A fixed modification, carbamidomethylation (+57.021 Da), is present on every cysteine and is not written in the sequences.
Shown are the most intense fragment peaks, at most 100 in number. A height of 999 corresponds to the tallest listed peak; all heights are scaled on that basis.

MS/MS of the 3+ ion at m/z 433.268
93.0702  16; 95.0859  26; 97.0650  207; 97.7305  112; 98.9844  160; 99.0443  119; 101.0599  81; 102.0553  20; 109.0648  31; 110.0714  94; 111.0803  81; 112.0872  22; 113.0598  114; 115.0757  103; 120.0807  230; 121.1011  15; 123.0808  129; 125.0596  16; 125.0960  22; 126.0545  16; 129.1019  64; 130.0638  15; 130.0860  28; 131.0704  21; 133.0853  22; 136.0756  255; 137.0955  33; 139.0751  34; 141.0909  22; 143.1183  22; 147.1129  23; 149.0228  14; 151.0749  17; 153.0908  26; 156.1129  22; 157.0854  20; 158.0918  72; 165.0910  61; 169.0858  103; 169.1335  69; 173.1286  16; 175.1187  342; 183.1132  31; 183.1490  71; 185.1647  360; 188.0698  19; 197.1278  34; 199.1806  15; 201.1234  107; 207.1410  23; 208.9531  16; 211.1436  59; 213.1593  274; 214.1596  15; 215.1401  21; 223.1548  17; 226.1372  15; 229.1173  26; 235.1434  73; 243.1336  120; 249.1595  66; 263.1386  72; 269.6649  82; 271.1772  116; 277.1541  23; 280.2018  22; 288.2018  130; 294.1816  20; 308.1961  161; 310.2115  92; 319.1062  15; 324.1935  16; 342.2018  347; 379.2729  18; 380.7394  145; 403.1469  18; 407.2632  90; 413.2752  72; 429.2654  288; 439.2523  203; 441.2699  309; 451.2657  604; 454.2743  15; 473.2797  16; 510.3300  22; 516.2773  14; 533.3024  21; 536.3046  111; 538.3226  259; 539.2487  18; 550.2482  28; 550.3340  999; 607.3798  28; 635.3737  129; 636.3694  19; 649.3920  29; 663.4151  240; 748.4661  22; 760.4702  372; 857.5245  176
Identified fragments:
ion	m/z
y(1) +R	175.1187
y(2) +L	288.2018
y(3) +Y	451.2657
y(3)++	226.1372
y(4) +V	550.3340
y(5) +I	663.4151
y(6) +P	760.4702
y(6)++	380.7394
y(7) +P	857.5245
y(7)++	429.2654
b(2) +VL	213.1593
b(3) +E	342.2018
b(4) +V	441.2699
b(5) +P	538.3226
b(6) +P	635.3737
b(7) +I	748.4661
y(1)-NH3	158.0918
y(2)-NH3	271.1772
y(4)-NH3	533.3024
b(3)-H2O	324.1935
a(2)	185.1647
a(4)	413.2752
a(5)	510.3300
a(6)	607.3798
precursor++	649.3920
int. VP-CO	169.1335
int. PI-CO	183.1490
int. VP	197.1278
int. EV-CO	201.1234
int. PI	211.1436
int. LE-CO	215.1401
int. EV	229.1173
int. VY-CO	235.1434
int. LE	243.1336
int. YL-CO	249.1595
int. VY	263.1386
int. YL	277.1541
int. VPP	294.1816
int. PPI	308.1961
int. PIV	310.2115
int. VPPI	407.2632
int. LEVP	439.2523
Imm-E	102.0553
Imm-R-NH3	112.0872
Imm-Y	136.0756
Peptide call: VLEVPPIVYLR (prob. 0.99)
Modified residues: none
Formula: C63H104N14O15
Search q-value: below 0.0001
Organism: Mus musculus
Order taken from the database: V1-L2

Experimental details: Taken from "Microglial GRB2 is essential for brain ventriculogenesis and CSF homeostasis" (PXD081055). The sample derives from Mus musculus. Proteins were digested with trypsin. Note that the data were acquired on Q Exactive Plus with HCD fragmentation.